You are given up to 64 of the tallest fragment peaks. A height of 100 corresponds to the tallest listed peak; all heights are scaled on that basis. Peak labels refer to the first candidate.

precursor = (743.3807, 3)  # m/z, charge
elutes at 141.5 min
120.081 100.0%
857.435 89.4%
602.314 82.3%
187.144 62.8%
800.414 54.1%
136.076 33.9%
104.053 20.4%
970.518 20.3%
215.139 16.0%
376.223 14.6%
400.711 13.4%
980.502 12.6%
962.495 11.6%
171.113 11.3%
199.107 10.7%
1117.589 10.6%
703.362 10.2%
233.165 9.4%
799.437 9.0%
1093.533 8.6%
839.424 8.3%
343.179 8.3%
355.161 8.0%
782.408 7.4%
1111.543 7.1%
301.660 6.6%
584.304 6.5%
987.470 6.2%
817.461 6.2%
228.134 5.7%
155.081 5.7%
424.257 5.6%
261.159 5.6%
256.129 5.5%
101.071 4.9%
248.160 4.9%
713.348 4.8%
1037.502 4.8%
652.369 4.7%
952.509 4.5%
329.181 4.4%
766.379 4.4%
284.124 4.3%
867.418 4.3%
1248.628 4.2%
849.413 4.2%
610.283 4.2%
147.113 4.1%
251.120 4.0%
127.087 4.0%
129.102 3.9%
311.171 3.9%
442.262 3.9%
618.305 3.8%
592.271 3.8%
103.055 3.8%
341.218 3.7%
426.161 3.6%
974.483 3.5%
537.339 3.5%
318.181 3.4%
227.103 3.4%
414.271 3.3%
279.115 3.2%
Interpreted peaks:
y1 +K	147.113
y2 +T	248.160
y4 +GA	376.223
y6 +PE	602.314
y6^2+	301.660
y7 +T	703.362
y8 +P	800.414
y8^2+	400.711
y9 +G	857.435
y10 +L	970.518
y11 +F	1117.589
y12 +M	1248.628
b2 +TI	215.139
b4 +GG	329.181
b5 +I	442.262
b9	980.502
b10 +M	1111.543
y1-H2O	129.102
y6-H2O	584.304
y7-H2O^2+	343.179
y8-H2O	782.408
y9-H2O	839.424
y10-H2O	952.509
b4-H2O	311.171
b5-H2O	424.257
b6-H2O	537.339
b7-H2O	652.369
b8-H2O	799.437
b9-H2O	962.495
b10-H2O	1093.533
a2	187.144
a5	414.271
internal-GP-CO	127.087
internal-GP	155.081
internal-IG	171.113
internal-PT	199.107
internal-PE	227.103
internal-IGG	228.134
internal-FL-CO	233.165
internal-MF-CO	251.120
internal-GPT	256.129
internal-FL	261.159
internal-MF	279.115
internal-PEG	284.124
internal-FLG	318.181
internal-IGGI	341.218
internal-PEGA	355.161
immonium M	104.053
immonium F	120.081
immonium Y	136.076
First choice: TIGGILDFYMFLGPTPEGATK
Match probability: 0.99
Also possible: nothing close
PTMs: none
Molecular formula: C104H158N22O30S
Precursor error: -1.4 ppm
Cleavages seen: 13 of 20
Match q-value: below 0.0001
Protein: Sucrase-isomaltase, intestinal (Sis, F8VQM5)
Protein positions: 1178-1198
Organism: Mus musculus
Residues whose order the peaks leave open: T1-I2, L6-Y9, P16-E17, G18-A19

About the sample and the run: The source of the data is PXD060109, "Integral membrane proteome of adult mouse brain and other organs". The sample comes from Mus musculus. Sample details: genotype: wild type; material: intestine; extract: integral membrane fraction (carbonate-extracted); time: adult. Protease used: trypsin.